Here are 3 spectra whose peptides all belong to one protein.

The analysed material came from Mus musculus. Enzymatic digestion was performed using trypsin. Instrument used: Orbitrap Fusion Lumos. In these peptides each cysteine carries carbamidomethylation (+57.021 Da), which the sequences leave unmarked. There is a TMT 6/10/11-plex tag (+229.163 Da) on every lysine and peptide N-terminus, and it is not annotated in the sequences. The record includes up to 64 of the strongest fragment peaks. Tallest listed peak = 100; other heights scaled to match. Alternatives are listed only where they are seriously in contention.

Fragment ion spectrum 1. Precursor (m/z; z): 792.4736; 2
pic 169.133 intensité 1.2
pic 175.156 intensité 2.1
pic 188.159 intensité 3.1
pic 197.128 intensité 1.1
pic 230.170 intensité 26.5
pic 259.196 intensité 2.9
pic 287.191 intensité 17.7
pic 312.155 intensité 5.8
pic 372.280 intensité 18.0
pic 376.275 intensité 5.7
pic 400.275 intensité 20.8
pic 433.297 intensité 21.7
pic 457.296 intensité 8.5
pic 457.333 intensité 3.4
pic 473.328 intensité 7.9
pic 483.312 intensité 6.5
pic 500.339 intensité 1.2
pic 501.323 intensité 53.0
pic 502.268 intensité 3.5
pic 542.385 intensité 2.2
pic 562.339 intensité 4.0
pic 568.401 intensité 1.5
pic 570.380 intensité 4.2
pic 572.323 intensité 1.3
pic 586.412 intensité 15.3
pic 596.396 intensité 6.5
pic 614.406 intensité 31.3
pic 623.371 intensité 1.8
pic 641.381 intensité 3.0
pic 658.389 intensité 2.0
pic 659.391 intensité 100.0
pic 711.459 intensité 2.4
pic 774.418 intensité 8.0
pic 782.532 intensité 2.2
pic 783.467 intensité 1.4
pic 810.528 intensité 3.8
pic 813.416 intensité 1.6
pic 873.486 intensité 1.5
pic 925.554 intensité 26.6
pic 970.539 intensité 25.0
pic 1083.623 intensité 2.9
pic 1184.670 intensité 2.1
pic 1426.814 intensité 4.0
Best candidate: GITLPVDPEGK
Est. probability: 0.99
Ion assignments: internal PV-CO = 169.133; internal PV = 197.128; tag ion = 230.170; a1 = 259.196; b1 = 287.191; internal PVD = 312.155; a2 = 372.280; y1 = 376.275; b2 = 400.275; y2 = 433.297; a3 = 473.328; b3-H2O = 483.312; b3 = 501.323; y3 = 562.339; a4 = 586.412; b4-H2O = 596.396; b4 = 614.406; y4-H2O = 641.381; y4 = 659.391; b5 = 711.459; y5 = 774.418; a6 = 782.532; precursor-H2O 2+ = 783.467; b6 = 810.528; y6 = 873.486; b7 = 925.554; y7 = 970.539; y8 = 1083.623; y9 = 1184.670

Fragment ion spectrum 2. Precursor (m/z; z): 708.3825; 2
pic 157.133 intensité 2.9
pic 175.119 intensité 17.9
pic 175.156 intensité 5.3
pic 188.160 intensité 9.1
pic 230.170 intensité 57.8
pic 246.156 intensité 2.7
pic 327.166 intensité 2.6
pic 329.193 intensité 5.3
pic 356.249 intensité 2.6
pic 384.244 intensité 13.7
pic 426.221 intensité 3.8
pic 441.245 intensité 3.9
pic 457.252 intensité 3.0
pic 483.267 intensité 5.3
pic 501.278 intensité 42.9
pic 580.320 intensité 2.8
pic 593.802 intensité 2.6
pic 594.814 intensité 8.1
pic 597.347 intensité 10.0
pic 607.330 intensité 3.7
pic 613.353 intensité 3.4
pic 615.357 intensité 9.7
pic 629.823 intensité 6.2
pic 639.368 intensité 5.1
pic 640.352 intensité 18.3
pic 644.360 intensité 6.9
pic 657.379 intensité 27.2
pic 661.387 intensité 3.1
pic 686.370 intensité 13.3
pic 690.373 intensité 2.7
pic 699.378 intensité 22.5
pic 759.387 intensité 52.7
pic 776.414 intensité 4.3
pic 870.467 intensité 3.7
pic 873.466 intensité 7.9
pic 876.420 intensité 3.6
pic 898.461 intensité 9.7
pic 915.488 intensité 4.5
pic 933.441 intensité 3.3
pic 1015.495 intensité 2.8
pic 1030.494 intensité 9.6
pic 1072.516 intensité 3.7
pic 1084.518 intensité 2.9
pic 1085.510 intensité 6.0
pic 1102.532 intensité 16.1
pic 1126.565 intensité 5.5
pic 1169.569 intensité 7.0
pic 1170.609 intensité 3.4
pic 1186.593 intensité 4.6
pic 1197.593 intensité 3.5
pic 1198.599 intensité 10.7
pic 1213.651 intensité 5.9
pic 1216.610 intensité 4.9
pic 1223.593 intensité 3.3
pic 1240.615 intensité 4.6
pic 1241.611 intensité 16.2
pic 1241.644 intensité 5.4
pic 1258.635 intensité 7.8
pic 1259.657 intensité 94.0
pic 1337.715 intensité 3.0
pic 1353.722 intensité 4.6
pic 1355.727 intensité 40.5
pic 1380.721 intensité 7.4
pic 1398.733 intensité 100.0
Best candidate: PGPYDRPGTAR
Est. probability: 0.99
Ion assignments: y1 = 175.119; tag ion = 230.170; y2 = 246.156; internal PGTA = 327.166; y6 2+ = 329.193; a2 = 356.249; b2 = 384.244; y5-H2O = 483.267; y5 = 501.278; y6-H2O = 639.368; y6-NH3 = 640.352; b4 = 644.360; y6 = 657.379; precursor-H2O 2+ = 699.378; b5 = 759.387; b6-NH3 = 898.461; b6 = 915.488; y9-NH3 = 1015.495; y10-NH3 = 1072.516; b9 = 1170.609; a10 = 1213.651; b10 = 1241.644

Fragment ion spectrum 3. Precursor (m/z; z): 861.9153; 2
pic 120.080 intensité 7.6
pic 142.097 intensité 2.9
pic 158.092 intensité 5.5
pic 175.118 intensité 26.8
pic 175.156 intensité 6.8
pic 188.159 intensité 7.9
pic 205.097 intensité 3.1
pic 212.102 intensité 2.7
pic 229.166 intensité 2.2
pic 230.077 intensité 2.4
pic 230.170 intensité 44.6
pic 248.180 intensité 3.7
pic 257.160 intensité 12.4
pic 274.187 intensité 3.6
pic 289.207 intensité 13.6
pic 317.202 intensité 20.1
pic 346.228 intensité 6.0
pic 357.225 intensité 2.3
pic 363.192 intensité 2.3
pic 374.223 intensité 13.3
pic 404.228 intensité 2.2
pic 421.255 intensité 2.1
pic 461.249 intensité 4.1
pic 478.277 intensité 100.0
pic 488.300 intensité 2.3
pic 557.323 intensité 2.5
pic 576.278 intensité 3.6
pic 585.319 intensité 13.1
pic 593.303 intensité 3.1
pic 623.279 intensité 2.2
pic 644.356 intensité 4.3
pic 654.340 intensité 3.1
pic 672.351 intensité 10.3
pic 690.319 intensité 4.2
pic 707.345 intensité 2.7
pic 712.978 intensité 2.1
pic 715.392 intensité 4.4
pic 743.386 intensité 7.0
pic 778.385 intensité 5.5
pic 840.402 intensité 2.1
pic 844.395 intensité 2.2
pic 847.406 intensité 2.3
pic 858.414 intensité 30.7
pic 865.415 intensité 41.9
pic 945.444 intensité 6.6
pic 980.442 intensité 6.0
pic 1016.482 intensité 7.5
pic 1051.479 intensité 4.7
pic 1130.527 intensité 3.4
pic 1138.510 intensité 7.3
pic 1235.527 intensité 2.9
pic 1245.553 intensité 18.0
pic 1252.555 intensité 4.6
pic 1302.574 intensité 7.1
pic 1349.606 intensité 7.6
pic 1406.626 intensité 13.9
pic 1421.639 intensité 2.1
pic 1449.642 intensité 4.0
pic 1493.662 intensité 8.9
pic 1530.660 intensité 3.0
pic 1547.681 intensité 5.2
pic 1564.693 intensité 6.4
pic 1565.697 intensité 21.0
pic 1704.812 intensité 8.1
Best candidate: SGPNSADSANDGFVR
Est. probability: 0.99
Ion assignments: imm. F = 120.080; y1-NH3 = 158.092; y1 = 175.118; internal GF = 205.097; internal PN = 212.102; internal ND = 230.077; tag ion = 230.170; y2-NH3 = 257.160; y2 = 274.187; a1 = 289.207; b1 = 317.202; a2 = 346.228; b2 = 374.223; y3-NH3 = 404.228; y3 = 421.255; y4-NH3 = 461.249; y4 = 478.277; a4 = 557.323; y5-NH3 = 576.278; b4 = 585.319; y5 = 593.303; a5 = 644.356; b5-H2O = 654.340; b5 = 672.351; y6-NH3 = 690.319; y6 = 707.345; a6 = 715.392; b6 = 743.386; y7 = 778.385; b7-H2O = 840.402; y8-H2O = 847.406; b7 = 858.414; y8 = 865.415; b8 = 945.444; y9 = 980.442; b9 = 1016.482; y10 = 1051.479; b10 = 1130.527; y11 = 1138.510; y12-NH3 = 1235.527; b11 = 1245.553; y12 = 1252.555; b12 = 1302.574; y13 = 1349.606; y14 = 1406.626; a13 = 1421.639; b13 = 1449.642

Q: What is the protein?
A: Heterogeneous nuclear ribonucleoprotein F (Hnrnpf, Q9Z2X1).

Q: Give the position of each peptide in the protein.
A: SGPNSADSANDGFVR (100-114), GITLPVDPEGK (140-150), PGPYDRPGTAR (207-217).

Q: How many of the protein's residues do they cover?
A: The sequence coverage is 37 of 415 residues, equal to 9%.